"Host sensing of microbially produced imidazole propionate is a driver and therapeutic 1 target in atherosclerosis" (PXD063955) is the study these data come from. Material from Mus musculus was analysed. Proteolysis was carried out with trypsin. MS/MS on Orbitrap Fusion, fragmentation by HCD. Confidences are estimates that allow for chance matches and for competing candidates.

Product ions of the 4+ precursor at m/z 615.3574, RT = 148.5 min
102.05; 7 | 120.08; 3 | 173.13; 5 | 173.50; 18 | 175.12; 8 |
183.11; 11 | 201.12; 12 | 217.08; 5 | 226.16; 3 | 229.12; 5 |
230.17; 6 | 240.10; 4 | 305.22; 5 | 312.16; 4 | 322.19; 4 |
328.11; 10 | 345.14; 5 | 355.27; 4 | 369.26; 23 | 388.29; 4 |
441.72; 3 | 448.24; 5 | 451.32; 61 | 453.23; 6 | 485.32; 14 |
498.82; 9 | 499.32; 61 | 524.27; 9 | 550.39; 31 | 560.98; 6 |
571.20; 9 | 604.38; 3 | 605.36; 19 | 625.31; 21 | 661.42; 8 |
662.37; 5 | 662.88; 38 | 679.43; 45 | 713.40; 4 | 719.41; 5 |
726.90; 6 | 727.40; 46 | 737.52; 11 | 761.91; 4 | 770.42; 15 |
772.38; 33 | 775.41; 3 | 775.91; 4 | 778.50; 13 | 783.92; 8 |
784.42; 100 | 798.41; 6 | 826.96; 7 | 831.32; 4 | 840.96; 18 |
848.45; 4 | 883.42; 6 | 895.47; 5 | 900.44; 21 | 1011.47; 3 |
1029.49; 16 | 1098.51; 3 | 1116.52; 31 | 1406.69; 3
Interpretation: [+304.2071]-K[+304.2071]PYPDDENLVEVK[+304.2071]
Assignment confidence: 99%
Calculated mass: 2457.3937 Da | Precursor error: +2.8 ppm | Bonds covered: 10 of 12 | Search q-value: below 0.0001 | Source protein: Puromycin-sensitive aminopeptidase (Npepps, Q11011) | Position in protein: 223-235 | Taxon: Mus musculus | Observed mass: 2457.400 Da
Assignments: b8++ 784.42, y1 451.32, b3++ 499.32, b7++ 727.40, y3 679.43, b6++ 662.88, y2 550.39, b1++ 369.26, b5++ 605.36, b9++ 840.96, y4 778.50, int. VE-CO 201.12, b1 737.52, int. PDD 328.11, int. PDDEN 571.20, y3-H2O 661.42, immonium E 102.05, int. VE 229.12, tag ion 305.22, b8-NH3++ 775.91, y1++ 226.16, b8-H2O++ 775.41